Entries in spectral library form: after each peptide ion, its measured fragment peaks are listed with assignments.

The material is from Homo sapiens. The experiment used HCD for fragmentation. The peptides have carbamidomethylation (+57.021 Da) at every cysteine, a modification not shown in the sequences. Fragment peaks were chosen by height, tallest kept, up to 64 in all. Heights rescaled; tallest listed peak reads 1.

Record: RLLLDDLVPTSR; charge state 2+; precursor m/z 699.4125
1339.786: 0.05;
1338.787: 0.03;
1241.714: 0.12 (y(11));
1223.712: 0.05 (b(11));
1206.689: 0.03 (b(11)-NH3);
1128.631: 0.05 (y(10));
1108.684: 0.02;
1015.541: 0.08 (y(9));
938.572: 0.44 (b(8));
921.544: 0.06 (b(8)-NH3);
910.574: 0.17 (a(8));
902.458: 0.10 (y(8));
893.540: 0.03;
839.504: 0.17 (b(7));
787.433: 0.48 (y(7));
770.411: 0.03 (y(7)-NH3);
769.427: 0.02 (y(7)-H2O);
726.417: 0.88 (b(6));
709.393: 0.18 (b(6)-NH3);
690.901: 0.48 (precursor-NH3++);
690.407: 0.16 (precursor-H2O++);
681.894: 0.05;
677.401: 0.10;
672.406: 1.00 (y(6));
669.395: 0.02;
654.422: 0.06;
630.391: 0.03;
629.399: 0.03;
611.390: 0.66 (b(5));
594.365: 0.16 (b(5)-NH3);
559.320: 0.06 (y(5));
539.405: 0.02;
529.338: 0.06;
513.388: 0.03;
496.361: 0.08 (b(4));
468.363: 0.02;
460.254: 0.26 (y(4));
443.226: 0.36 (y(4)-NH3);
400.221: 0.11;
383.277: 0.02 (b(3));
366.251: 0.05 (b(3)-NH3);
313.025: 0.02;
303.167: 0.02;
286.142: 0.02 (int PTS);
268.131: 0.04 (int PTS-H2O);
262.151: 0.03 (y(2));
253.167: 0.07 (b(2)-NH3);
245.125: 0.06 (y(2)-NH3);
242.198: 0.02 (a(2));
234.146: 0.02;
225.172: 0.13;
211.145: 0.03;
202.119: 0.02;
199.108: 0.06 (int PT);
183.150: 0.03;
181.097: 0.02 (int PT-H2O);
175.120: 0.27 (y(1));
171.113: 0.05 (int PT-CO);
158.093: 0.03 (y(1)-NH3);
157.109: 0.09 (y(1)-H2O);
140.082: 0.02;
136.076: 0.03;
120.082: 0.02;
112.088: 0.03 (immonium R-NH3)
Confidence in the match: 99%